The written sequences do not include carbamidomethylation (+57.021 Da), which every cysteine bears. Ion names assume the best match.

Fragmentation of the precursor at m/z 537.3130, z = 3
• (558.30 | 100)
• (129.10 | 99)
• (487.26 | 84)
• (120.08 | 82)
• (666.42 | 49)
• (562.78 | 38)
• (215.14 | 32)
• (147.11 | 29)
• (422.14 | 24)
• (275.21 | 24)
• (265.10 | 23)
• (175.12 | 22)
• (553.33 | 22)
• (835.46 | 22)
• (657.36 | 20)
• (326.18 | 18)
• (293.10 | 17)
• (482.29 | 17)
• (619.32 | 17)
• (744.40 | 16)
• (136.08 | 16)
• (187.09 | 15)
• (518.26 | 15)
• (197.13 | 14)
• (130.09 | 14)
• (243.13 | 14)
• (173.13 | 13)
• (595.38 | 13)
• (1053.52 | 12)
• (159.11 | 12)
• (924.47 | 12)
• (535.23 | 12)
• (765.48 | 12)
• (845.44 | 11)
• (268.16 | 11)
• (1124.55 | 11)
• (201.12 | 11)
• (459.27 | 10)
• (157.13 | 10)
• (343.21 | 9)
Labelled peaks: 175.12 (y1+); 343.21 (y3+); 487.26 (y5+); 558.30 (y6+); 657.36 (y7+); 744.40 (y8+); 845.44 (y9+); 482.29 (b5+); 595.38 (b6+); 666.42 (b7+); 765.48 (b8+); 326.18 (y3-NH3+); 268.16 (int(PAV)); 553.33 (int(PAVTLA))
Putative peptide: IPAVTLAVTSVAGSPAR
How sure: 0.99
PTMs: none
Chemical formula: C71H124N20O22
Mass error: -1.7 ppm
Bond coverage: 10 of 16
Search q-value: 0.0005
Protein match: Microtubule cross-linking factor 1 (MTCL1, Q9Y4B5)
Protein's organism: Homo sapiens
Observed mass: 1608.917 Da

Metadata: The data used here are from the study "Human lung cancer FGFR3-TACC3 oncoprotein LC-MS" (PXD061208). Taxonomy: Homo sapiens. RIPA lysis, anti-FLAG M2 bead immunoprecipitation, FASP trypsin digestion; nanoLC (C18, 60 min gradient) on Orbitrap Exploris 480 with FAIMS (-40/-60 V), DDA HCD, label-free. Digested with trypsin. The mass spectrometer used was Orbitrap Exploris 480, with HCD as the fragmentation method.